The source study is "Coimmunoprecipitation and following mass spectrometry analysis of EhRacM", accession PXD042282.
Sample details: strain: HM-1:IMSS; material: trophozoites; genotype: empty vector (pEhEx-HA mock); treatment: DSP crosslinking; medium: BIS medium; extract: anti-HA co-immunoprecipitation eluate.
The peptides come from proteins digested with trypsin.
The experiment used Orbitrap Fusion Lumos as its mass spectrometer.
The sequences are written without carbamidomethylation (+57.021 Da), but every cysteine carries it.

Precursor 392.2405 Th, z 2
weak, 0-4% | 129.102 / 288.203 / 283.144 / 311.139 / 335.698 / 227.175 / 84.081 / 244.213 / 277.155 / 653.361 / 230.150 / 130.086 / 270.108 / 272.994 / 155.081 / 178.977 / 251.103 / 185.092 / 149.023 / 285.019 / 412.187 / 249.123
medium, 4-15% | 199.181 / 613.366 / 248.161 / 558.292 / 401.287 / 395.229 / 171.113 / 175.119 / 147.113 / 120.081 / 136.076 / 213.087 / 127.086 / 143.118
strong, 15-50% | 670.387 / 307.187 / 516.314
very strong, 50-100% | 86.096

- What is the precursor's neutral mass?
  It comes to 782.466 Da, via (m/z − 1.00728) × 2.

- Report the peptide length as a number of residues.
  7 amino acid residues.

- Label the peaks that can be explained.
  y1+: 175.12
y2+: 288.20
y3+: 401.29
y4+: 516.31
y5+: 613.37
y5++: 307.19
y6+: 670.39
y6++: 335.70
b2+: 171.11
y6-NH3+: 653.36
a2+: 143.12
GP-CO internal: 127.09
GP internal: 155.08
PD-CO internal: 185.09
IL-CO internal: 199.18
PD internal: 213.09
IL internal: 227.18
GPD internal: 270.11
imm(L/I): 86.10

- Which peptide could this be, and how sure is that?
  LGPDILR [99%]

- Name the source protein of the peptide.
  Adapter-related protein complex 3 (AP-3) subunit, putative (EHI_083430, B1N424), residues 492 to 498.